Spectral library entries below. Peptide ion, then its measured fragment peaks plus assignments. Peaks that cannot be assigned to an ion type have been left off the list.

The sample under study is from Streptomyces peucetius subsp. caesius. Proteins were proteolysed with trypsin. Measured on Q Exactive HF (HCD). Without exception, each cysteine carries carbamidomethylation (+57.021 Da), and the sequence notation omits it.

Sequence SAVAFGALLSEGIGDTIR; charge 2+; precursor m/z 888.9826
<pre>
131.082   113 (a2)
159.077   227 (b2)
171.113   139 (int. AV)
173.129   88 (int. LS-CO)
175.119   351 (y1)
201.124   99 (int. LS)
228.134   185 (int. GIG)
240.134   187 (b3-H2O)
242.151   105 (int. AVA)
258.145   590 (b3)
276.135   183 (int. AFG)
311.172   199 (b4-H2O)
329.183   252 (b4)
347.173   109 (int. AFGA)
389.254   401 (y3)
458.239   94 (b5-H2O)
504.277   93 (y4)
515.258   140 (b6-H2O)
561.300   300 (y5)
586.296   166 (b7-H2O)
604.309   116 (b7)
674.388   92 (y6)
717.401   82 (b8)
731.406   447 (y7)
860.448   240 (y8)
947.481   999 (y9)
1060.565   753 (y10)
1173.651   478 (y11)
1244.682   228 (y12)
1301.707   704 (y13)
1448.775   289 (y14)
1519.823   113 (y15)
</pre>
Match probability: 99%